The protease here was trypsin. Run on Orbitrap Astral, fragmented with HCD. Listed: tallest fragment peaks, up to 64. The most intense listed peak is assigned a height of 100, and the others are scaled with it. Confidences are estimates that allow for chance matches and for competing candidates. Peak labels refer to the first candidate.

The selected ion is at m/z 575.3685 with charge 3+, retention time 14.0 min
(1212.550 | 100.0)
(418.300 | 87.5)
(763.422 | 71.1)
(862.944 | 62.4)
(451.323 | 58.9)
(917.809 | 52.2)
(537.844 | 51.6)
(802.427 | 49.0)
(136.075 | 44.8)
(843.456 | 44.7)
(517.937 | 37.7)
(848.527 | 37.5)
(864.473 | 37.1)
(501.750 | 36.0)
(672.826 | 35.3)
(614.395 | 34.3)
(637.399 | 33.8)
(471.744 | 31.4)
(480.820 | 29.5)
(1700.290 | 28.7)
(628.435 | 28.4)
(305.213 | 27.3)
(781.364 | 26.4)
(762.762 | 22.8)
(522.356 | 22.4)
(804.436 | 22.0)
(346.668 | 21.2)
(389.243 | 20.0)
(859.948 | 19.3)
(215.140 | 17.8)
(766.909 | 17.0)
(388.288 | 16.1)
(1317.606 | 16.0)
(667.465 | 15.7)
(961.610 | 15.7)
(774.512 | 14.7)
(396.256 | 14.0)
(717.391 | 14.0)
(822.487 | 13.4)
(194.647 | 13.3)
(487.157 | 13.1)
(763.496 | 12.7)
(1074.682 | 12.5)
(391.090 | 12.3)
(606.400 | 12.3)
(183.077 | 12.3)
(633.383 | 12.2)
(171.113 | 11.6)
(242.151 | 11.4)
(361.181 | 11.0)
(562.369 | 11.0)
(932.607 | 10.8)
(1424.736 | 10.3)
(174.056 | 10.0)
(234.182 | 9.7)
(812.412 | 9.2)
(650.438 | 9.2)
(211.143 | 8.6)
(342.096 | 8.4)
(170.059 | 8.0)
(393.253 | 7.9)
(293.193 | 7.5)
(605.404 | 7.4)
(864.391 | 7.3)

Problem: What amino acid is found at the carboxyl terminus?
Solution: K (lysine).

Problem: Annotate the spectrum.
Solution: b1 at 418.300, y1 at 451.323, imm. Y at 136.075, b5 at 848.527, b3 at 628.435, intact tag at 305.213, y2 at 522.356, b6 at 961.610, y4 at 763.496, b7 at 1074.682, y3-NH3 at 633.383

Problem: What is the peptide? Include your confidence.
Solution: [TMTpro]-LPLYGLLQAK[TMTpro]
Estimated confidence: 0.99
Other contenders: nothing close